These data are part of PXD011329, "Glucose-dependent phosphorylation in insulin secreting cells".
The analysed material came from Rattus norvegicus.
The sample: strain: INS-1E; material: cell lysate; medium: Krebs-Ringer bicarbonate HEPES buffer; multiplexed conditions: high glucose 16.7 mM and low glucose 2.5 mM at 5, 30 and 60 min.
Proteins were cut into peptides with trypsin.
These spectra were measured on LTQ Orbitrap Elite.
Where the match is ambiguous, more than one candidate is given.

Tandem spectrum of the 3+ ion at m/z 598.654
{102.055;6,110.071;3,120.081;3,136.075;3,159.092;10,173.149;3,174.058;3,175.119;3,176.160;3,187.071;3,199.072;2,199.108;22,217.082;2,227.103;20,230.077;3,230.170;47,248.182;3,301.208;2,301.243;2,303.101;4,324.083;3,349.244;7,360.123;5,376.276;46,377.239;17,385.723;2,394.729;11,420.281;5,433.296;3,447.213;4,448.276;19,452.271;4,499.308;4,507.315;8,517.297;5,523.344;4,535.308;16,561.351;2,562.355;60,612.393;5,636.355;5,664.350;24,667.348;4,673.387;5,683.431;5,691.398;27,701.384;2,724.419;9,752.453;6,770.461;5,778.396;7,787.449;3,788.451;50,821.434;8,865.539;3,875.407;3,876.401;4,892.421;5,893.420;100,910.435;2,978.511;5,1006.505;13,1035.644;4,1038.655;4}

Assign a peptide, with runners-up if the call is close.
(+229.16)-FASENDLPEWK(+229.16) (prob. 99%)

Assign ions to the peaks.
376.276: y1
562.355: y2
691.398: y3
788.451: y4
394.729: y4++
377.239: b1
448.276: b2
535.308: b3
664.350: b4
778.396: b5
893.420: b6
1006.505: b7
673.387: y3-H2O
385.723: y4-H2O++
517.297: b3-H2O
875.407: b6-H2O
876.401: b6-NH3
349.244: a1
420.281: a2
507.315: a3
636.355: a4
978.511: a7
199.072: int(SE-H2O)
199.108: int(PE-CO)
217.082: int(SE)
227.103: int(PE)
230.077: int(ND)
102.055: Imm-E
120.081: Imm-F
159.092: Imm-W
230.170: tag ion

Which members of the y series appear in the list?
y1, y2, y3 and y4.

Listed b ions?
b1, b2, b3, b4, b5, b6 and b7.

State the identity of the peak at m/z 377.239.
m/z 377.239 represents b1, namely the first residue (F), charge 1+.